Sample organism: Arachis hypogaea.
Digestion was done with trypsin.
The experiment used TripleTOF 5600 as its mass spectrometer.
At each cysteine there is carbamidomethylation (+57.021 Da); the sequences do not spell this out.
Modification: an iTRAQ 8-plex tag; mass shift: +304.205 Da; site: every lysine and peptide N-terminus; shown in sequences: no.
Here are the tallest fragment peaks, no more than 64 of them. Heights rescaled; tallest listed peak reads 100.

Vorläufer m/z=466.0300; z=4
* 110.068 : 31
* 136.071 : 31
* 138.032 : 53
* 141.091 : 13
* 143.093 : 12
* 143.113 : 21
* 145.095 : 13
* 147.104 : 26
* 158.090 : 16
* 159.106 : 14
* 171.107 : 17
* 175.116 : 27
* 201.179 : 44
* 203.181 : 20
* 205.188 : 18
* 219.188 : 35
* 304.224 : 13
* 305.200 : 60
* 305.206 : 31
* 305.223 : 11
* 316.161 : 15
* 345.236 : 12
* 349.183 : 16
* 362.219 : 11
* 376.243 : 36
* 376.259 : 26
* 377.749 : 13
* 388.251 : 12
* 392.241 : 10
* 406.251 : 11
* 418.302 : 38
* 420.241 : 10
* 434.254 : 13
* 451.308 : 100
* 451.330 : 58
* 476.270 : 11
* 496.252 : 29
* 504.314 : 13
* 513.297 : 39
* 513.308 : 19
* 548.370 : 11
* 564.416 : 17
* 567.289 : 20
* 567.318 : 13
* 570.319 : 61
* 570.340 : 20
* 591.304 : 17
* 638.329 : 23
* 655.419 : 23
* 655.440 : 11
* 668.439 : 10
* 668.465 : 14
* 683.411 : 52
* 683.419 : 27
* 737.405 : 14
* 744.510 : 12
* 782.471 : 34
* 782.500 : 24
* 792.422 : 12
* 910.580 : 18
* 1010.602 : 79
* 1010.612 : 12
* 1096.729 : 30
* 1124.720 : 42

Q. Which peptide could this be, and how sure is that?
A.
#1 LGIRPSPVVAAFSSR (high)

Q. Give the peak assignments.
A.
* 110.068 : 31 [?]
* 136.071 : 31 [?]
* 138.032 : 53 [?]
* 141.091 : 13 [?]
* 143.093 : 12 [?]
* 143.113 : 21 [?]
* 145.095 : 13 [?]
* 147.104 : 26 [?]
* 158.090 : 16 [y1-NH3]
* 159.106 : 14 [?]
* 171.107 : 17 [?]
* 175.116 : 27 [y1]
* 201.179 : 44 [?]
* 203.181 : 20 [?]
* 205.188 : 18 [?]
* 219.188 : 35 [?]
* 304.224 : 13 [?]
* 305.200 : 60 [?]
* 305.206 : 31 [?]
* 305.223 : 11 [?]
* 316.161 : 15 [?]
* 345.236 : 12 [?]
* 349.183 : 16 [y3]
* 362.219 : 11 [?]
* 376.243 : 36 [?]
* 376.259 : 26 [?]
* 377.749 : 13 [?]
* 388.251 : 12 [?]
* 392.241 : 10 [?]
* 406.251 : 11 [?]
* 418.302 : 38 [b1]
* 420.241 : 10 [?]
* 434.254 : 13 [?]
* 451.308 : 100 [?]
* 451.330 : 58 [?]
* 476.270 : 11 [?]
* 496.252 : 29 [y4]
* 504.314 : 13 [b7-H2O++]
* 513.297 : 39 [?]
* 513.308 : 19 [?]
* 548.370 : 11 [?]
* 564.416 : 17 [?]
* 567.289 : 20 [y5]
* 567.318 : 13 [?]
* 570.319 : 61 [?]
* 570.340 : 20 [?]
* 591.304 : 17 [?]
* 638.329 : 23 [y6]
* 655.419 : 23 [?]
* 655.440 : 11 [?]
* 668.439 : 10 [?]
* 668.465 : 14 [?]
* 683.411 : 52 [?]
* 683.419 : 27 [b11++]
* 737.405 : 14 [y7]
* 744.510 : 12 [b4]
* 782.471 : 34 [?]
* 782.500 : 24 [?]
* 792.422 : 12 [?]
* 910.580 : 18 [b6-H2O]
* 1010.602 : 79 [?]
* 1010.612 : 12 [?]
* 1096.729 : 30 [?]
* 1124.720 : 42 [b8]

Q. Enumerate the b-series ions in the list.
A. b1, b4, b8 and b11.

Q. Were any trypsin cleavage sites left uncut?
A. No, none.